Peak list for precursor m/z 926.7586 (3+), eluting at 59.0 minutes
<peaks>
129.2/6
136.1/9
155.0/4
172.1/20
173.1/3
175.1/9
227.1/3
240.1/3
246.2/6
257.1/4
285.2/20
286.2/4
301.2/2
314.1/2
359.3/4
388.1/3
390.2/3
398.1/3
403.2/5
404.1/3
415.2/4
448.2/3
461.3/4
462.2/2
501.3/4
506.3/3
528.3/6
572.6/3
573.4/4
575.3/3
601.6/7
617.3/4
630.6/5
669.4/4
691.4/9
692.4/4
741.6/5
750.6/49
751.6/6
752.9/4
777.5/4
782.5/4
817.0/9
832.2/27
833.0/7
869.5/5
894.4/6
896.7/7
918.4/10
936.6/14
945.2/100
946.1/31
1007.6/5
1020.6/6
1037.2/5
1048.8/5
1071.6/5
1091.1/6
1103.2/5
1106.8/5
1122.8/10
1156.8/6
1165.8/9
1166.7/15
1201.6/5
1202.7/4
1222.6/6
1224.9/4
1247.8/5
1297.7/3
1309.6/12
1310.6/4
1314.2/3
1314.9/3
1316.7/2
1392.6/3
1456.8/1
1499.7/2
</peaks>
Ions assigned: [(175.1, "y(1) +R"), (246.2, "y(2) +A"), (359.3, "y(3) +I"), (506.3, "y(4) +F"), (691.4, "y(6) +GK"), (1007.6, "y(9) +NSD"), (1201.6, "y(11) +GH"), (1314.9, "y(12) +L"), (1499.7, "y(14) +GQ"), (750.6, "y(14)²⁺"), (896.7, "y(16)²⁺ +EY"), (945.2, "y(17)²⁺ +P"), (1020.6, "y(18)²⁺ +C[Trioxidation]"), (1122.8, "y(20)²⁺ +FG"), (1165.8, "y(21)²⁺ +S"), (1247.8, "y(22)²⁺ +Y"), (172.1, "b(2) +GN"), (285.2, "b(3) +L"), (448.2, "b(4) +Y"), (617.3, "y(5)-NH3"), (155.0, "b(2)-NH3"), (257.1, "a(3)"), (832.2, "y(15)²⁺ or y(22)³⁺"), (136.1, "Imm-Y"), (692.4, "y(6) iso1"), (1202.7, "y(11) iso1")]
Ranked matches:
* GNLYSFGC[Trioxidation]PEYGQLGHNSDGKFIAR 90%
Mods: trioxidation on C8 | Chemical formula: C121H176N34O40S | Error: +1.3 ppm | Matched intensity: 54% | Cleavages seen: 16 of 24 | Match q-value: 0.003 | From protein: Protein RCC2 (Rcc2, Q8BK67) | Residues: 271-295 | Taxon: Mus musculus | Measured neutral mass: 2777.254 Da | Order not shown by the fragments: G1-N2, F6-G7, E10-Y11, G12-Q13, G15-H16, N17-D19, G20-K21

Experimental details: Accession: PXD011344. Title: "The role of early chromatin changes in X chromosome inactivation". Species of origin: Mus musculus. Conditions of this sample: strain: TX1072 female embryonic stem cell line or derived clone; material: embryonic stem cell nuclear extract; extract: anti-FLAG immunoprecipitation, on-bead digest. Enzyme: trypsin. MS2 spectra: HCD, acquired on Orbitrap Fusion. Fragment masses are of low resolution, good to about 0.5 m/z.